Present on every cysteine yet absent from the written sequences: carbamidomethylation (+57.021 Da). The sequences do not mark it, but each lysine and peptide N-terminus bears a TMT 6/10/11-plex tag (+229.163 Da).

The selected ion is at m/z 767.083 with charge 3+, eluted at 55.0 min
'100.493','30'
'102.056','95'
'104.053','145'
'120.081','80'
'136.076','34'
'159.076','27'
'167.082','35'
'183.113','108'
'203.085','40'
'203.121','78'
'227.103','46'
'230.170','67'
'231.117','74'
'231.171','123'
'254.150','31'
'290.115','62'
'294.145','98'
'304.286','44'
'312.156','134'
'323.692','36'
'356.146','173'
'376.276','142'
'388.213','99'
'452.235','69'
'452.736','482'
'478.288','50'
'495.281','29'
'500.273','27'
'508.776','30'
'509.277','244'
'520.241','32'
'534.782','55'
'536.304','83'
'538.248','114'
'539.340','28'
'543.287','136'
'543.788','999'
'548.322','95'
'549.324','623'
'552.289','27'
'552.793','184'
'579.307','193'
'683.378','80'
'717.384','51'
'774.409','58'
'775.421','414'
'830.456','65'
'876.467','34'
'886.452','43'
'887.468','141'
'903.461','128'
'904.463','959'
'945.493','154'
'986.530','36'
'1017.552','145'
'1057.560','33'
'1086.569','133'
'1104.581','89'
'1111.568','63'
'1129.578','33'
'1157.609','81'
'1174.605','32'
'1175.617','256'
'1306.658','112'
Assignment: MGIGELDPSIAVGFFCK
Estimated confidence: high, 90%
Molecular formula: C99[13C]8H169N21[15N]2O28S2; Matched intensity: 15%; Order taken from the database: M1-E5, P8-S9, G13-F14
Fragment matches:
mz,ion
102.056,immonium E
104.053,immonium M
120.081,immonium F
230.170,intact tag
376.276,y1+
536.304,y2+
683.378,y3+
717.384,b5+
830.456,b6+
887.468,y5+
945.493,b7+
986.530,y6+
1057.560,y7+
1111.568,b9-H2O+
1129.578,b9+

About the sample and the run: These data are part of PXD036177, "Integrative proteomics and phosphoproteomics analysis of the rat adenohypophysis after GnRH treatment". Biological source: Rattus norvegicus. Proteolysis: trypsin. The mass spectrometer used was Q Exactive HF, with HCD as the fragmentation method.